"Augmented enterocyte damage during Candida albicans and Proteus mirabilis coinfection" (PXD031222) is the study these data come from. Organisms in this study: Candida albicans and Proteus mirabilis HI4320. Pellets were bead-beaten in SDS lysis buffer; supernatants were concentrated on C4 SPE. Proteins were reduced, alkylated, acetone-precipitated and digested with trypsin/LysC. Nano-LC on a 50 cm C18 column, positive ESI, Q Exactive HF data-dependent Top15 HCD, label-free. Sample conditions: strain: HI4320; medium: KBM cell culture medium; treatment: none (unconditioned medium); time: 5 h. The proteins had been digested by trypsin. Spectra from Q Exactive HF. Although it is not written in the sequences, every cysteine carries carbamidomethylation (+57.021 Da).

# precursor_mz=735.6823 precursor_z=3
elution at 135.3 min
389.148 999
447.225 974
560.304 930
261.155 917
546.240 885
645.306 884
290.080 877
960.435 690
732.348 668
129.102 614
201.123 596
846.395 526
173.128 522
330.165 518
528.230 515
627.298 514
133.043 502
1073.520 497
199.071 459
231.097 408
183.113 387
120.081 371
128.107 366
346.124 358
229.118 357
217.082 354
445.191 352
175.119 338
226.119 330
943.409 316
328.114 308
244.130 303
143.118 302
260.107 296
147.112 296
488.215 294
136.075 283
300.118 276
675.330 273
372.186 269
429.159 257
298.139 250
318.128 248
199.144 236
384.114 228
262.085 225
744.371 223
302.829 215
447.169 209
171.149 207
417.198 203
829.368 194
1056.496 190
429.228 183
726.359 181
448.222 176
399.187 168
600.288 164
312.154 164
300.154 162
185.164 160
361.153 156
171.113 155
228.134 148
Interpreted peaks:
y1 +K 147.112
y2 +N 261.155
y5 +LGE 560.304
y6 +D 675.330
y7 +G 732.348
y8 +N 846.395
y9 +N 960.435
y10 +L 1073.520
b2 +VT 201.123
b4 +DT 417.198
b5 +E 546.240
b6 +V 645.306
b7 +V 744.371
y1-H2O 129.102
y2-NH3 244.130
y3-H2O 372.186
y8-NH3 829.368
y9-NH3 943.409
y10-NH3 1056.496
b2-H2O 183.113
b3-H2O 298.139
b4-H2O 399.187
b5-H2O 528.230
b6-H2O 627.298
b7-H2O 726.359
a2 173.128
int LG-CO 143.118
int LG 171.113
int VV-CO 171.149
int TD-H2O 199.071
int VV 199.144
int TD 217.082
int LN 228.134
int EV 229.118
int TE 231.097
int VC 260.107
int CE-CO 262.085
int CE 290.080
int TDT-H2O 300.118
int LGE 300.154
int TEV-H2O 312.154
int TDT 318.128
int DTE-H2O 328.114
int TEV 330.165
int DTE 346.124
int VCE 389.148
int DTEV 445.191
int TDTE 447.169
int EVVC 488.215
Imm-C(cam) 133.043
Peptide call: VTDTEVVCEVLNNGDLGENK (high, 99%)
Modified residues: only the fixed ones
Elemental formula: C90H149N25O37S
Precursor error: -0.7 ppm
Intensity explained: 83%
Bond coverage: 13 of 19
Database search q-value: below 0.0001
Protein's organism: Proteus mirabilis
Precursor neutral mass: 2204.025 Da